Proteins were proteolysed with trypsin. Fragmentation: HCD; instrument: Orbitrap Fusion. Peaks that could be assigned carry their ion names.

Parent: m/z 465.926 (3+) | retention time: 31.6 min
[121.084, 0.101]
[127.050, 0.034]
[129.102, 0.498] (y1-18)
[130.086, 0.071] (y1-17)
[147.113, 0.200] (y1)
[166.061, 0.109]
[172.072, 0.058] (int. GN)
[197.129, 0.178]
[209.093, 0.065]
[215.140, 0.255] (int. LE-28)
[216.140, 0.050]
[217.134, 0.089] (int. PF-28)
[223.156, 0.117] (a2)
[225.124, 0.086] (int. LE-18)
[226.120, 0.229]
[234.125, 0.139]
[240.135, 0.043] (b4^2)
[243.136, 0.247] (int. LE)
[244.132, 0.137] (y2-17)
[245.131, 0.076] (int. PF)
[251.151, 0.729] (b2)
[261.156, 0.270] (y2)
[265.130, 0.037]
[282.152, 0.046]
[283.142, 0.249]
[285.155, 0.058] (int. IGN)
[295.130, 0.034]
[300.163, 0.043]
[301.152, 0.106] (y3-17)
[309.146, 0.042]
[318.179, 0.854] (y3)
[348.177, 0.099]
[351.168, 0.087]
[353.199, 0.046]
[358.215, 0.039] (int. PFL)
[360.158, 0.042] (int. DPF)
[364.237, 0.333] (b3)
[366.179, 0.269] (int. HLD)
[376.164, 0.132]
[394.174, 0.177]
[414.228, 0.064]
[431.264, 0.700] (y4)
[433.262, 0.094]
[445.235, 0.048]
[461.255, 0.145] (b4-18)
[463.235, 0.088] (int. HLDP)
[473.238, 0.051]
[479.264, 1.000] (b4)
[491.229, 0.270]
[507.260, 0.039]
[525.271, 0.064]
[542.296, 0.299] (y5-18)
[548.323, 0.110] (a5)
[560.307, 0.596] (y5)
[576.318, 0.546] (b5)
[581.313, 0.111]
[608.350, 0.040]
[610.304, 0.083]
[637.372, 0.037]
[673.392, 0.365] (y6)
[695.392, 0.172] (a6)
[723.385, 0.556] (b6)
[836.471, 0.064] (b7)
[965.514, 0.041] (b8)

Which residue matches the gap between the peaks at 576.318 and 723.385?
The gap comes to 147.067. The residue that fits is phenylalanine (F), residue mass 147.068.

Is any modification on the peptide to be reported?
Negative.

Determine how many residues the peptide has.
Length: 12 residues.

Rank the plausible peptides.
- LHLDPFLEIGNK - confident, 99%

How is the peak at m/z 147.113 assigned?
m/z 147.113 = y1; the last residue (K), charge 1+.

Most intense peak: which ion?
m/z 479.264 is labelled b4, which refers to the first 4 residues (LHLD), charge 1+.

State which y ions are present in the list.
y1, y2, y3, y4, y5 and y6.